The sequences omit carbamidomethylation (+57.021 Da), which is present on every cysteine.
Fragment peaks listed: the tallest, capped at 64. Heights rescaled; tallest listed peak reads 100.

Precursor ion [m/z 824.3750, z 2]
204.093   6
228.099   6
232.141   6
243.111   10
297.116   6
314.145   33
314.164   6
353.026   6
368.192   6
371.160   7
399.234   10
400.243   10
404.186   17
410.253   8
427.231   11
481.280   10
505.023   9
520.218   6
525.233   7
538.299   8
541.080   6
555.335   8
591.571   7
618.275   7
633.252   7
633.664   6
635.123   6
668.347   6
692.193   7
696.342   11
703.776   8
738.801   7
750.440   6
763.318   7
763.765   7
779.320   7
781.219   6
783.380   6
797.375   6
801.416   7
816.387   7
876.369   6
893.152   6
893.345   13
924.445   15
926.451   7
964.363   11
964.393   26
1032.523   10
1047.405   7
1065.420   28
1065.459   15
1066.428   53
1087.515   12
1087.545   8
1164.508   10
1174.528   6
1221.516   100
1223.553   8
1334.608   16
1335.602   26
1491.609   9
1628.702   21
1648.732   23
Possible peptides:
#1 AGNAIGVTACDVDGDGR - 0.99
Formula: C64H106N22O27S; Calculated mass: 1646.7318 Da; Matched intensity: 42%; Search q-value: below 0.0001; Order taken from the database: A1-N3, C10-D11, V12-D13, G14-D15, G16-R17
Ion assignments:
1221.516 → y12
314.145 → b4
1065.420 → y10
964.393 → y9
1335.602 → y13 M+1
404.186 → y4
1334.608 → y13
893.345 → y8
427.231 → b5
243.111 → b3
1164.508 → y11
399.234 → a5
618.275 → y6
1047.405 → y10-H2O
232.141 → y2
297.116 → b4-NH3

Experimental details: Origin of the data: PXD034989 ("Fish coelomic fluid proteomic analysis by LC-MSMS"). Proteolysis was carried out with trypsin. For these measurements the instrument was timsTOF Pro.